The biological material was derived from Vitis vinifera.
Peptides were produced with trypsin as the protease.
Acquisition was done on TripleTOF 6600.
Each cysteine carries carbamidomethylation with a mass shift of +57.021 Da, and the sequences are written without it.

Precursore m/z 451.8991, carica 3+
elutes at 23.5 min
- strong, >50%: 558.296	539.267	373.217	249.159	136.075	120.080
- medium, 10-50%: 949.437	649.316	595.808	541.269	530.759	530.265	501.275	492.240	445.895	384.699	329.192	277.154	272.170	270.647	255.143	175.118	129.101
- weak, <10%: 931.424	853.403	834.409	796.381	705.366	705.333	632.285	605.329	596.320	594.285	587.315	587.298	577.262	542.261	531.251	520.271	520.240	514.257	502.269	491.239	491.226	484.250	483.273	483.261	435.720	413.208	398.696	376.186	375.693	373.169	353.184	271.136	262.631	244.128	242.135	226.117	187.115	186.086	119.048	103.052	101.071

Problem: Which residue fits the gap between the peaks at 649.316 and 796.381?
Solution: The residue matching the gap of 147.065 is phenylalanine (F), residue mass 147.068.

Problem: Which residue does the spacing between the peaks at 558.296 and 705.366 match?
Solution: Subtraction gives 147.070, which matches the residue mass of phenylalanine (F) (147.068).

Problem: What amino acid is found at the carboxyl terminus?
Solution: R = arginine.

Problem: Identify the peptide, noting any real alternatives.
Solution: YIKDEFGQTPR
ID confidence: 99%

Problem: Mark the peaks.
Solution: 101.071 [imm(Q)], 120.080 [imm(F)], 136.075 [imm(Y)], 175.118 [y1], 186.086 [internal-GQ], 187.115 [y3++], 242.135 [y4-H2O++], 244.128 [internal-KD], 249.159 [a2], 255.143 [y2-NH3], 270.647 [y5-H2O++], 271.136 [y5-NH3++], 272.170 [y2], 277.154 [b2], 353.184 [y6++], 373.169 [internal-KDE], 373.217 [y3], 398.696 [b6++], 445.895 [parent-H2O+++], 483.273 [y4-H2O], 484.250 [y4-NH3], 491.239 [b8++], 501.275 [y4], 502.269 [b4-H2O], 520.240 [internal-KDEF], 520.271 [b4], 530.265 [y9-H2O++], 530.759 [y9-NH3++], 531.251 [y9-NH3++ isotope], 539.267 [y9++], 541.269 [y5-NH3], 558.296 [y5], 587.298 [y10-NH3++], 595.808 [y10++], 596.320 [y10++ isotope], 632.285 [b5-NH3], 649.316 [b5], 705.366 [y6], 796.381 [b6], 834.409 [y7], 853.403 [b7], 931.424 [y8-H2O], 949.437 [y8]